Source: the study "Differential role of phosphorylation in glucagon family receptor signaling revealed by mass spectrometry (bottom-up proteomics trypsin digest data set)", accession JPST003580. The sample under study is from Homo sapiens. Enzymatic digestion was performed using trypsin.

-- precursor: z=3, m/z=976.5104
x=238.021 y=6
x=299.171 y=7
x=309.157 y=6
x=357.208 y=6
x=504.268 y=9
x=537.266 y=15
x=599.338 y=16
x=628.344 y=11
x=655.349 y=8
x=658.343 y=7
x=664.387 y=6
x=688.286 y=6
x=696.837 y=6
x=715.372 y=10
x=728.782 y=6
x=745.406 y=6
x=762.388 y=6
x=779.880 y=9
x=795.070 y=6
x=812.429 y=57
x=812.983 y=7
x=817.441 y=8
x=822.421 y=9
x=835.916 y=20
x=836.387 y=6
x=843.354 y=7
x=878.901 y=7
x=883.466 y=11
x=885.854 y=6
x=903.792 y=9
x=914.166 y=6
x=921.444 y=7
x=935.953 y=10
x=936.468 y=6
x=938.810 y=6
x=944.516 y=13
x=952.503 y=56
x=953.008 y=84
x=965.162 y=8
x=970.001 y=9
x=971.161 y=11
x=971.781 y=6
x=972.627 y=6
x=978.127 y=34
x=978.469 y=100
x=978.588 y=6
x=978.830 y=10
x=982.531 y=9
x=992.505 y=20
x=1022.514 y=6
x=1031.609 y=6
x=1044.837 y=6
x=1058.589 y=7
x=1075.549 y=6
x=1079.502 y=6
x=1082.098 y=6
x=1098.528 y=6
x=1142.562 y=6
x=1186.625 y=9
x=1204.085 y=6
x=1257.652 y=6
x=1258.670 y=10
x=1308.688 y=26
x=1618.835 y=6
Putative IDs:
* [Carbamidomethyl]-RKLDGETTDLQDQIAELQAQIDELK | 15%
* RKLDGETTD[Carbamidomethyl]LQDQIAELQAQIDELK | 10%
The doubt is over which residue is modified.
Precursor neutral mass: 2926.509 Da
Assigned peaks, assuming the first: 504.27 y4 | 537.27 b9++ | 599.34 y5-H2O | 745.41 y6 | 835.92 b14++ | 935.95 b16++ | 944.52 y8 | 992.51 b17++ | 1142.56 y20-NH3++ | 1186.63 b10 | 1204.09 b21-NH3++ | 1257.65 y11